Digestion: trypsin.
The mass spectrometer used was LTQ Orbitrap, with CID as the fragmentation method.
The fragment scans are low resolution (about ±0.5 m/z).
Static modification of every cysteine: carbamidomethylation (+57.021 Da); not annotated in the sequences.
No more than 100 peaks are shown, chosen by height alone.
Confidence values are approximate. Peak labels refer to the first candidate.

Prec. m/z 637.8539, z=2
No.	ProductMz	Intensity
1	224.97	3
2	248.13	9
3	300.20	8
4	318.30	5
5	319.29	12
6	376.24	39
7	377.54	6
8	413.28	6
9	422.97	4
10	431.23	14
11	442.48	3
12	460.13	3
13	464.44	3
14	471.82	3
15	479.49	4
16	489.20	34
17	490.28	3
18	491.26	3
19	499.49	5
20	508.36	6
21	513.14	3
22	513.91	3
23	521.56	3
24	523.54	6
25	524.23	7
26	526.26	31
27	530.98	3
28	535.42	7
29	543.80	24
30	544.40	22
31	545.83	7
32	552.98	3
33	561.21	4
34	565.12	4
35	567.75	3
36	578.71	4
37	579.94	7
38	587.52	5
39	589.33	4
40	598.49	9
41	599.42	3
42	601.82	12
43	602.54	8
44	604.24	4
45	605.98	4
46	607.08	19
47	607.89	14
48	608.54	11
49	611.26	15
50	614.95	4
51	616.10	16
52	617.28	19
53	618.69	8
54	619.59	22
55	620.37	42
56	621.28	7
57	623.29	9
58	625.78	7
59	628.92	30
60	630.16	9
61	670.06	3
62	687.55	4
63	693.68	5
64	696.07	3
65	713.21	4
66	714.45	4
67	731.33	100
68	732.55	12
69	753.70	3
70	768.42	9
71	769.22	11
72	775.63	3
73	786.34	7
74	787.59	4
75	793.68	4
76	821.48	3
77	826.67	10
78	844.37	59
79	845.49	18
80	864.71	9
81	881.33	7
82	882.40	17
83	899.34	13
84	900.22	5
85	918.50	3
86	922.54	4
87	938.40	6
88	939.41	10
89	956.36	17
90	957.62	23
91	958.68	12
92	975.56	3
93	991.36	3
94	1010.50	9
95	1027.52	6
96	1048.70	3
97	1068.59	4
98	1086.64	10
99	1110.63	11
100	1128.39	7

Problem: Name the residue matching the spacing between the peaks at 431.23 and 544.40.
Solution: Difference 113.17, in line with leucine or isoleucine (L/I) (residue mass 113.08).

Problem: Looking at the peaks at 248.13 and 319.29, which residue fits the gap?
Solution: With a residue mass of 71.04, alanine (A) matches the gap of 71.16.

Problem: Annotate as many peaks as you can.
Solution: 731.33 y(7) | 844.37 y(8) | 376.24 y(4) | 489.20 y(5) | 526.26 b(5)-H2O | 628.92 precursor-H2O²⁺ | 543.80 y(10)²⁺ | 957.62 y(9) | 544.40 b(5) | 617.28 y(6) | 845.49 y(8) isotope | 882.40 b(8)-NH3 | 956.36 b(9) | 431.23 b(4) | 899.34 b(8) | 958.68 y(9) isotope | 319.29 y(3) | 769.22 b(7)-NH3 | 1110.63 b(11)-H2O | 1086.64 y(10) | 939.41 b(9)-NH3 or y(9)-H2O | 768.42 b(7)-H2O | 248.13 y(2) | 1010.50 b(10)-NH3 | 300.20 b(3)-H2O or y(6)-H2O²⁺ | 881.33 b(8)-H2O | 1128.39 b(11) | 786.34 b(7) | 413.28 b(4)-H2O | 1027.52 b(10) | 938.40 b(9)-H2O | 900.22 b(8) isotope | 1068.59 y(10)-H2O | 490.28 y(5) isotope

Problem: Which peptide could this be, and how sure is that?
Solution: TSELLNQLGATK [99%]

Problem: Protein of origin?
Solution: ribose-phosphate diphosphokinase (Tb05.26K5.180, Q57ZX2), residues 289 to 300.